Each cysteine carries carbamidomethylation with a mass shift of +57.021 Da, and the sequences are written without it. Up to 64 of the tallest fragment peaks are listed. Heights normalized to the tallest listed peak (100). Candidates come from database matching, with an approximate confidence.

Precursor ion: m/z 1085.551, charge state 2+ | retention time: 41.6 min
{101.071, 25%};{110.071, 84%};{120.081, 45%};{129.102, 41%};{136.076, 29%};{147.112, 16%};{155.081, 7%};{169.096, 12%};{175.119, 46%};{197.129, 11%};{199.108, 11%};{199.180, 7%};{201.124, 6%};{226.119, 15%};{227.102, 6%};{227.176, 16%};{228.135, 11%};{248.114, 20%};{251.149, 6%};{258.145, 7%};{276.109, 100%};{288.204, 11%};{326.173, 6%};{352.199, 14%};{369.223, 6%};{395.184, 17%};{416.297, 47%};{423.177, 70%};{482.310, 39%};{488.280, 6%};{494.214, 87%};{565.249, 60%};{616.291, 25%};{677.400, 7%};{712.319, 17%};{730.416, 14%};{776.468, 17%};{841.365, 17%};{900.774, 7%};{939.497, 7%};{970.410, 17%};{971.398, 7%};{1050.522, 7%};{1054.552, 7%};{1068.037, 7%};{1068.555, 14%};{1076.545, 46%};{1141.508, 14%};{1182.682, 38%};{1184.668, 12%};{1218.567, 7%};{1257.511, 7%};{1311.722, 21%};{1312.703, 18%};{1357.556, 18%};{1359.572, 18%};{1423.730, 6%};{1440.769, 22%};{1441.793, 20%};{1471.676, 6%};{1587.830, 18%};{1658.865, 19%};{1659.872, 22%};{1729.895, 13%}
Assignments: y1 +K = 147.112, y3 +IR = 416.297, y6 +AQD = 730.416, y10 = 1182.682, y11 +E = 1311.722, y12 +E = 1440.769, y13 +F = 1587.830, y14 +A = 1658.865, y15 +A = 1729.895, y1-H2O = 129.102, y12-NH3 = 1423.730, b3-H2O = 276.109, b4-H2O = 423.177, b5-H2O = 494.214, b6-H2O = 565.249, b7-H2O = 712.319, b8-H2O = 841.365, b9-H2O = 970.410, precursor-H2O²⁺ = 1076.545, internal EP-CO = 199.108, internal LL-CO = 199.180, internal EP = 227.102, internal LL = 227.176, immonium Q = 101.071, immonium H = 110.071, immonium F = 120.081, y14 13C = 1659.872
Putative peptide: (+42.01)-GGHFAAFEEPELLAQDIRK - 99%
Mods: acetylation on the N-terminus
Chemical formula: C98H148N26O30
Bonds covered: 9 of 18
Source protein: Epoxide hydrolase 1 (EPHX1, P07099)
Position in protein: 429-447
Neutral mass: 2169.087 Da
Stretches of unproven order: G1-F4, P10-L13, A14-D16, I17-R18

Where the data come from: Biological source: Homo sapiens. The sample: run type: fraction series; strain: MHCC97H; material: cells; health: hepatocellular carcinoma; method: Q Exactive, data-dependent LC-MS/MS. The fragments were produced by HCD.